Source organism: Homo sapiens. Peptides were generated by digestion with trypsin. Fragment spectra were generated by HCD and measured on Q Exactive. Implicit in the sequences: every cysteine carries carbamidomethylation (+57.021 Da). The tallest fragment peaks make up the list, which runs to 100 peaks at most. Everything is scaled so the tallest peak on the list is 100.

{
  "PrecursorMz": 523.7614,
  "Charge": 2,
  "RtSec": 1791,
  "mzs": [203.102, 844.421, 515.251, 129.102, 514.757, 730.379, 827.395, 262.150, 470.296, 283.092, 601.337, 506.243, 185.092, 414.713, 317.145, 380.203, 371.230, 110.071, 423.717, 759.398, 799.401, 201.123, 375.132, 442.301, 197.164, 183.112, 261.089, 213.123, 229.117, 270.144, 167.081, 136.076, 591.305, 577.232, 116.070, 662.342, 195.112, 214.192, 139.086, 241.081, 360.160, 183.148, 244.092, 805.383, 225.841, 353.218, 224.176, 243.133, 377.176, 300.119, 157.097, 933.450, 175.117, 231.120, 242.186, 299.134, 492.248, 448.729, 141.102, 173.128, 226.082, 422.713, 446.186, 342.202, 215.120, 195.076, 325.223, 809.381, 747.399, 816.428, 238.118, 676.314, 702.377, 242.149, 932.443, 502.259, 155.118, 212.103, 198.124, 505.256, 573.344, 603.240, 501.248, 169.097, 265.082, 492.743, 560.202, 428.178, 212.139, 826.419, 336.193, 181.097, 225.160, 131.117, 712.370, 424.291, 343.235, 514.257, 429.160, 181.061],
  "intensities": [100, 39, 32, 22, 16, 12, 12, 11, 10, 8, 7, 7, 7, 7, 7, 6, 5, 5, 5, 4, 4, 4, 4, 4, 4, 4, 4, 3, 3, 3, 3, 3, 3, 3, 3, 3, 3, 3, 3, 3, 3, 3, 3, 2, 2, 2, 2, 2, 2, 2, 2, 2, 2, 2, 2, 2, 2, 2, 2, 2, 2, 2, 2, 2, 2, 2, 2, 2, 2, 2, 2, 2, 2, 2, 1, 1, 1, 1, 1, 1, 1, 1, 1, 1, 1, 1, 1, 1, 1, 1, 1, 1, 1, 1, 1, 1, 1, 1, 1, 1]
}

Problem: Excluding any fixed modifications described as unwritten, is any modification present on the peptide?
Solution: No reportable modification.

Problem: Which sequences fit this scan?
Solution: KIEVMENPS
Confidence: secure

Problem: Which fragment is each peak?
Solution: 185.092 is y2-H2O, 201.123 is EV-CO internal, 203.102 is y2, 212.103 is NP internal, 214.192 is a2, 224.176 is b2-H2O, 225.160 is b2-NH3, 226.082 is EN-H2O internal, 229.117 is EV internal, 242.186 is b2, 243.133 is IE internal, 244.092 is EN internal, 261.089 is ME internal, 299.134 is y3-H2O, 300.119 is y3-NH3, 317.145 is y3, 342.202 is IEV internal, 343.235 is a3, 353.218 is b3-H2O, 360.160 is EVM internal, 371.230 is b3, 375.132 is MEN internal, 422.713 is b7 2+, 428.178 is y4-H2O, 429.160 is y4-NH3, 442.301 is a4, 446.186 is y4, 470.296 is b4, 514.757 is precursor-H2O 2+, 515.251 is precursor-NH3 2+, 560.202 is y5-NH3, 573.344 is a5, 577.232 is y5, 601.337 is b5, 712.370 is b6-H2O, 730.379 is b6, 816.428 is a7, 826.419 is b7-H2O, 827.395 is b7-NH3, 844.421 is b7

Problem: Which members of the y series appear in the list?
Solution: y2, y3, y4 and y5.

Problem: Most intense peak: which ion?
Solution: At m/z 203.102: y2, corresponding to the last 2 residues (PS), charge 1+.

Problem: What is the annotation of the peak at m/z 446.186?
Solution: Identity of m/z 446.186: y4 - the last 4 residues (ENPS), charge 1+.